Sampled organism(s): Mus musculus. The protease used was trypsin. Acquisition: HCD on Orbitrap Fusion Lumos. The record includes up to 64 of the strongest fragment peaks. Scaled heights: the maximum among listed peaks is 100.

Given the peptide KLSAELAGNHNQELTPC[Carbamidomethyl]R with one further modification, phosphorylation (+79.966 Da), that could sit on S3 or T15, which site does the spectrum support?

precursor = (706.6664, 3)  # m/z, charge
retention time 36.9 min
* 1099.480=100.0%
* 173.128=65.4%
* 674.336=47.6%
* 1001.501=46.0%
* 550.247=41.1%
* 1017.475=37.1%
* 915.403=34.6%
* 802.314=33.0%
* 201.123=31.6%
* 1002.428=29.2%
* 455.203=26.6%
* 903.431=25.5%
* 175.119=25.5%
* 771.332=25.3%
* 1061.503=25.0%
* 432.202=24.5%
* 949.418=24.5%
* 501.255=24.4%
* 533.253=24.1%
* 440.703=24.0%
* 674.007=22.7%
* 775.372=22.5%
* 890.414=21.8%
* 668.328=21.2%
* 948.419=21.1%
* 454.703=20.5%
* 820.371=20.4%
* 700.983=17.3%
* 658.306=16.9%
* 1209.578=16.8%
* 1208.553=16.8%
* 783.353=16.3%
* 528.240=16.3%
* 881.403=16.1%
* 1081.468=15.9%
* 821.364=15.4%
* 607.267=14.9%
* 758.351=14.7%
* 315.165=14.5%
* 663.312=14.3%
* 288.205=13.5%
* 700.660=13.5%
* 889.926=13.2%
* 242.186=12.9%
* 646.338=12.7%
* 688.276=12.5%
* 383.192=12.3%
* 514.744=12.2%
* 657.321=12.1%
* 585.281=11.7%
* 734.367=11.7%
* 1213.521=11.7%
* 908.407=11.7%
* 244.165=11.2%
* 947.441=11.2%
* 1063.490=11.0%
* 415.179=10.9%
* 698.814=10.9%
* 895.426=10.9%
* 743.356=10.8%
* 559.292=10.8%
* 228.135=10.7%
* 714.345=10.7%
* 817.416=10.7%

Compatible with y4 at 533.253, y7 at 903.431 and y8 at 1017.475: S3. Not compatible: T15. The modification is assigned to S3: KLS[Phospho]AELAGNHNQELTPC[Carbamidomethyl]R.

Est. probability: 0.98
Explained peaks: 674.336 is p-H3PO4^3+ 13C | 1017.475 is y8 | 903.431 is y7 | 175.119 is y1 | 432.202 is y3 | 533.253 is y4 | 674.007 is p-H3PO4^3+ | 775.372 is y6 | 700.983 is p-NH3^3+ | 758.351 is y6-NH3 | 663.312 is y11^2+ | 700.660 is p-H2O^3+ | 889.926 is y16-H3PO4^2+ | 242.186 is b2 | 646.338 is y5 | 947.441 is b9-NH3 | 415.179 is y3-NH3 | 698.814 is y12^2+ | 559.292 is b11-H3PO4^2+